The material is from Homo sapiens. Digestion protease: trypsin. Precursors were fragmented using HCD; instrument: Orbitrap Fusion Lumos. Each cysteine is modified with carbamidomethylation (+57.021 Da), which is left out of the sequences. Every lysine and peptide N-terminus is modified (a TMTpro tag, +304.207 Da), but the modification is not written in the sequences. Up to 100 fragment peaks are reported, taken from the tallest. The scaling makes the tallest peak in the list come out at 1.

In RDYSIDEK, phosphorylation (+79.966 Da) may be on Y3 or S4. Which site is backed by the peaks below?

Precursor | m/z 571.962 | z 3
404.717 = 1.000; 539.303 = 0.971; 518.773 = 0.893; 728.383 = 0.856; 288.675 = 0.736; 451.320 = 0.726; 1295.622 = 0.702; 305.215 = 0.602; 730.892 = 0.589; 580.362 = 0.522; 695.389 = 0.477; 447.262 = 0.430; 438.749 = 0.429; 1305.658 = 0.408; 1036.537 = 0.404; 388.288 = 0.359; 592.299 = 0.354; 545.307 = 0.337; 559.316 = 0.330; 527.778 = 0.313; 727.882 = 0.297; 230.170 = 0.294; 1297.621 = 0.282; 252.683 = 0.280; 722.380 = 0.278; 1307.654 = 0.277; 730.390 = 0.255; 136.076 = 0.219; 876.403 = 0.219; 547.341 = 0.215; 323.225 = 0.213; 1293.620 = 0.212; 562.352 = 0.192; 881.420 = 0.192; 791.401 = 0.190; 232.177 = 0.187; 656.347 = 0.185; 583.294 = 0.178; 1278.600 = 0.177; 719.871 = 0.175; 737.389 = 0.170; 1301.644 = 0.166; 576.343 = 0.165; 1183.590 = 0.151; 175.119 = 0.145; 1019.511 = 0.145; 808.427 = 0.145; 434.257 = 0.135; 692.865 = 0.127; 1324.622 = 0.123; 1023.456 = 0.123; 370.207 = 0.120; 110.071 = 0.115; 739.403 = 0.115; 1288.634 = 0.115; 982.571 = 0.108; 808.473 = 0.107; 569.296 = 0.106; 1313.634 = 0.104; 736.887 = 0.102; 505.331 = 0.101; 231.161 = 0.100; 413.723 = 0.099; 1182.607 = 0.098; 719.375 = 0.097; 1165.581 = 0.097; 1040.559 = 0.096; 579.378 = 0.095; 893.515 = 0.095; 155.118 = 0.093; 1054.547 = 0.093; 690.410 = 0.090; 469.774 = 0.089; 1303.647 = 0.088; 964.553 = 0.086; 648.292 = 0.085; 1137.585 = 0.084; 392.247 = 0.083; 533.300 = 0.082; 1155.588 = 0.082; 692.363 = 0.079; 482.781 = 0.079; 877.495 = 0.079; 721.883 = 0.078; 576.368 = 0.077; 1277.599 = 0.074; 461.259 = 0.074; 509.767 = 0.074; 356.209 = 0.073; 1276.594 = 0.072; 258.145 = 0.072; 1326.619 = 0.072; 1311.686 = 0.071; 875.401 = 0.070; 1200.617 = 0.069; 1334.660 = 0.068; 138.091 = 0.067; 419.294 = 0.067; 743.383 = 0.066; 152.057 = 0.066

Checked against b3++ at 370.207 and b3 at 739.403: S4 fits, no fit for Y3. S4 is the site: RDYS[Phospho]IDEK.

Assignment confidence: confident
Peak annotations: 451.32: y1 | 580.36: y2 | 695.39: y3 | 808.47: y4 | 231.16: b1++ | 576.34: b2 | 288.68: b2++ | 739.40: b3 | 370.21: b3++ | 562.35: y2-H2O | 877.50: y5-H3PO4 | 1040.56: y6-H3PO4 | 1155.59: y7-H3PO4 | 559.32: b2-NH3 | 722.38: b3-NH3 | 808.43: b4-H3PO4 | 404.72: b4-H3PO4++ | 461.26: b5-H3PO4++ | 1036.54: b6-H3PO4 | 518.77: b6-H3PO4++ | 1165.58: b7-H3PO4 | 583.29: b7-H3PO4++ | 539.30: prec-H3PO4+++ | 136.08: Imm-Y | 305.22: whole tag